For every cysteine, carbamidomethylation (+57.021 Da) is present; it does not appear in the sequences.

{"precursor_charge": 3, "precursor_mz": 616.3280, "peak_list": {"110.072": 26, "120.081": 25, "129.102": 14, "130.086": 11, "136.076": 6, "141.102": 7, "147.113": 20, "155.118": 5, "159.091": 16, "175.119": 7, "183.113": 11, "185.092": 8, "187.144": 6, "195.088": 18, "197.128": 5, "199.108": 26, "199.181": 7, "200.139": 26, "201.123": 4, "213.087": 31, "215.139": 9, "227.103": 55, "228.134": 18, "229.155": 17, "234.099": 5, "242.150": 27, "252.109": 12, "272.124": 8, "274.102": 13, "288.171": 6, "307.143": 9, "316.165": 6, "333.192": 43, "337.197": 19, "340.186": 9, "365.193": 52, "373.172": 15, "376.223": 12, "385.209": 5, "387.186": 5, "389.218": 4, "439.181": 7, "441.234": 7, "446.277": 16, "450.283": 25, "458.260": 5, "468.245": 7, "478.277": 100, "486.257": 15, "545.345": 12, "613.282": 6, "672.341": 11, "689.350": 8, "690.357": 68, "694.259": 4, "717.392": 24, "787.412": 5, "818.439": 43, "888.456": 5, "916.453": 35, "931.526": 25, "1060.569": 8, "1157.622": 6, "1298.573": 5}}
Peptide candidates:
1) HGGLLPDPEITGDVLWK, probability 0.99
Mods: none
Calculated monoisotopic mass: 1845.9625 Da
Mass error: -0.2 ppm
Intensity explained: 80%
Cleavages seen: 14 of 16
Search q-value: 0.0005
What each peak is:
| m/z | ion |
|---|---|
| 147.113 | y1 +K |
| 333.192 | y2 +W |
| 446.277 | y3 +L |
| 545.345 | y4 +V |
| 717.392 | y6 +GD |
| 818.439 | y7 +T |
| 931.526 | y8 +I |
| 1060.569 | y9 +E |
| 1157.622 | y10 +P |
| 195.088 | b2 +HG |
| 252.109 | b3 +G |
| 365.193 | b4 +L |
| 478.277 | b5 +L |
| 288.171 | b6^2 +P |
| 690.357 | b7 +D |
| 787.412 | b8 +P |
| 916.453 | b9 +E |
| 129.102 | y1-H2O |
| 130.086 | y1-NH3 |
| 316.165 | y2-NH3 |
| 234.099 | b3-H2O |
| 672.341 | b7-H2O |
| 337.197 | a4 |
| 450.283 | a5 |
| 888.456 | a9 |
| 185.092 | internal-PD-CO |
| 187.144 | internal-IT-CO |
| 197.128 | internal-IT-H2O |
| 199.108 | internal-PE-CO |
| 213.087 | internal-PD |
| 215.139 | internal-IT |
| 227.103 | internal-PE |
| 228.134 | internal-GGL |
| 272.124 | internal-GDV |
| 274.102 | internal-TGD |
| 340.186 | internal-PEI |
| 373.172 | internal-TGDV |
| 385.209 | internal-GDVL |
| 387.186 | internal-ITGD |
| 439.181 | internal-PDPE |
| 441.234 | internal-PEIT |
| 613.282 | internal-PEITGD |
| 110.072 | immonium H |
| 159.091 | immonium W |

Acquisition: Species listed for the study: Spodoptera frugiperda and Trichoplusia ni. Conditions of this sample: strain: Sf21; material: cells; extract: tryptic peptides, high pH reversed-phase prefractionated; method: MaxQuant Andromeda peak list, HCD FTMS. The sample was digested using trypsin. Fragments with a clear isotope pattern were recalculated as singly charged ions.